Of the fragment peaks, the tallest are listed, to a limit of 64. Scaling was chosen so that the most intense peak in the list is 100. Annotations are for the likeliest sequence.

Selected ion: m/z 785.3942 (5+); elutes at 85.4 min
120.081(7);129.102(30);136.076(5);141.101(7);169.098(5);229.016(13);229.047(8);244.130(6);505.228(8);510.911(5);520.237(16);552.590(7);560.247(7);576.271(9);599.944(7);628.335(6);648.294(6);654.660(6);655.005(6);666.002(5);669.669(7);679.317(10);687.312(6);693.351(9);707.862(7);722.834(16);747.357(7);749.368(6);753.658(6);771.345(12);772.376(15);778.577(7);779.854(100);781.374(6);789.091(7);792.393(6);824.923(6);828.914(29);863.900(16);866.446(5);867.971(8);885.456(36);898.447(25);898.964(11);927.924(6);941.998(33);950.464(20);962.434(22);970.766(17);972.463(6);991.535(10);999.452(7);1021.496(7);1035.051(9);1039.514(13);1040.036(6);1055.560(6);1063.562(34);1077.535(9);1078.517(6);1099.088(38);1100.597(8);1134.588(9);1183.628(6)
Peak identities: y6 (648.294), y7 (747.357), y12++ (707.862), y13++ (772.376), y14++ (828.914), y15++ (885.456), y16++ (941.998), y16+++ (628.335), y17++ (991.535), y18++ (1035.051), y19++ (1063.562), y20++ (1099.088), y21++ (1134.588), y22+++ (789.091), b2 (244.130), b5 (560.247), b12++ (687.312), b13++ (722.834), b14++ (779.854), b14+++ (520.237), b15+++ (552.590), b16++ (863.900), b16+++ (576.271), b17+++ (599.944), b18++ (927.924), b21++ (1077.535), b14-NH3++ (771.345), b19-H2O++ (962.434), internal PA-CO (141.101), internal PA (169.098), imm. F (120.081)
Best hit: KDC(+57.02)VGPEVEKAC(+57.02)ANPAAGSVILLENLRFHVEEEGKG, probable
Mods: carbamidomethylation on C3 and carbamidomethylation on C12; Molecular formula: C168H272N48O56S2; Monoisotopic mass: 3921.9353 Da; Precursor mass error: -0.2 ppm; Share of listed intensity explained: 62%; Cleavages seen: 17 of 35; Source protein: Phosphoglycerate kinase 1 (PGK1, P00558); Residues: 97-132; Taxon: Homo sapiens

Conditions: The origin of the sample is Homo sapiens. Experimental condition: material: frontal cortex; clinical group: Alzheimer's disease. Digestion protease: Lys-N. Note that the data were acquired on Orbitrap Eclipse with HCD fragmentation.